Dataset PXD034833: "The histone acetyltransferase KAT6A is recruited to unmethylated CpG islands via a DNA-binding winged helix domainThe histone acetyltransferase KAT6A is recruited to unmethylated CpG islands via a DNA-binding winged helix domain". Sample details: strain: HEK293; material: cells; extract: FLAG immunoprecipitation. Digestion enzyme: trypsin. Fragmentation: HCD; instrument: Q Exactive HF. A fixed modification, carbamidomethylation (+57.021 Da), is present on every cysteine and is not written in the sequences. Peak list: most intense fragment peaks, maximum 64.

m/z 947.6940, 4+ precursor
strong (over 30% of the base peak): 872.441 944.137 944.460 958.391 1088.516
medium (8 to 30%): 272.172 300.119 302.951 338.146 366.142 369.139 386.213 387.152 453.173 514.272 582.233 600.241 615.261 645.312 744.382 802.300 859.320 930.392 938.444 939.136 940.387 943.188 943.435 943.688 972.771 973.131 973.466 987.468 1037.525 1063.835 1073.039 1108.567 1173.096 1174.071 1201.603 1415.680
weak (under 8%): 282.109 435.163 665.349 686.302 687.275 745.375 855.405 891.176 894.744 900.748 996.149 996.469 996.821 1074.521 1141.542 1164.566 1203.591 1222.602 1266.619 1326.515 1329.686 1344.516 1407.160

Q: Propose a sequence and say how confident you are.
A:
  (ac)-ADHSFSDGVPSDSVEAAKNASNTEKLTDQVMQNPR | very high, 99%

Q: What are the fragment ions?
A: b9 958.391, y9 1088.516, y7 872.441, y26^3 944.137, y26^2 1415.680, b8 859.320, y17^2 973.466, parent-NH3^4 isotope 943.688, y10 1201.603, parent-NH3^4 943.435, y5 645.312, b4 453.173, y8 987.468, b3 366.142, y21^2 1173.096, b7 802.300, a9 930.392, y6 744.382, y20^2 1108.567, y19^2 1073.039, int(PSD) 300.119, y2 272.172, int(PSDS) 387.152, y18^2 1037.525, b5-H2O 582.233, b5 600.241, int(PSDSVE) 615.261, b9-H2O 940.387, parent-H2O^4 943.188, a3 338.146, y4 514.272, b28^3 972.771, y3 386.213, y11 1329.686, b13 1344.516, y11^2 665.349, y26-NH3^2 1407.160, y21-NH3^2 1164.566, b4-H2O 435.163, b26^3 900.748, y32^3 1141.542, b6 687.275, y7-NH3 855.405, y28^3 996.149, y22^2 1222.602, b13-H2O 1326.515, int(PSD-H2O) 282.109

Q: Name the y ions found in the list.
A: y2, y3, y4, y5, y6, y7, y8, y9, y10, y11, y17, y18, y19, y20, y21, y22, y26, y28 and y32.

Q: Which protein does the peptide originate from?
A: Nucleosome assembly protein 1-like 4 (NAP1L4, Q99733), residues 2 to 36.

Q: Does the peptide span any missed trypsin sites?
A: Count: 2. Location: after K18 and K25.

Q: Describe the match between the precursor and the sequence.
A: Calculation gives m/z 947.6921, hence an error of +2.0 ppm.